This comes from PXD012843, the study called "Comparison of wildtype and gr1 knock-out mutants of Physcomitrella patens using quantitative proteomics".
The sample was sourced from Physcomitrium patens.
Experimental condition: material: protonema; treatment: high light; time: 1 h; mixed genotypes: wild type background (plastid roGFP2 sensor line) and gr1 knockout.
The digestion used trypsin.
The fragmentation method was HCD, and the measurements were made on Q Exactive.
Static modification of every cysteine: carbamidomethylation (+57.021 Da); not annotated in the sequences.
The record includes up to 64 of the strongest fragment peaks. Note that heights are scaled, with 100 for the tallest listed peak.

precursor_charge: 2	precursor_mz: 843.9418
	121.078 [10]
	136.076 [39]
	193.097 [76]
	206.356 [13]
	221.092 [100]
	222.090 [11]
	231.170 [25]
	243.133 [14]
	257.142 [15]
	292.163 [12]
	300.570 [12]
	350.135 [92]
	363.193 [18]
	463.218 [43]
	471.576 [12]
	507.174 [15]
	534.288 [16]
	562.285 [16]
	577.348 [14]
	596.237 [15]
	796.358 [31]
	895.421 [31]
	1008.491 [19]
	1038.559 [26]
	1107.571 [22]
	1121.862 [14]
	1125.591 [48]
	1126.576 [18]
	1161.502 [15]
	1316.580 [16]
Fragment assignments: 231.170 (y2 +LV), 1038.559 (y10), 1125.591 (y11 +S), 221.092 (b2 +GY), 350.135 (b3 +E), 463.218 (b4 +L), 562.285 (b5 +V), 1107.571 (y11-H2O), 193.097 (a2), 534.288 (a5), 243.133 (int(EL)), 136.076 (immonium Y)
Match: GYELVSGGTENHLVLV
Assignment confidence: 0.90
Monoisotopic mass: 1685.8625 Da | Error: +3.9 ppm | Share of listed intensity explained: 64% | Cleavages seen: 6 of 15 | Stretches of unproven order: G1-Y2, G7-V14, L15-V16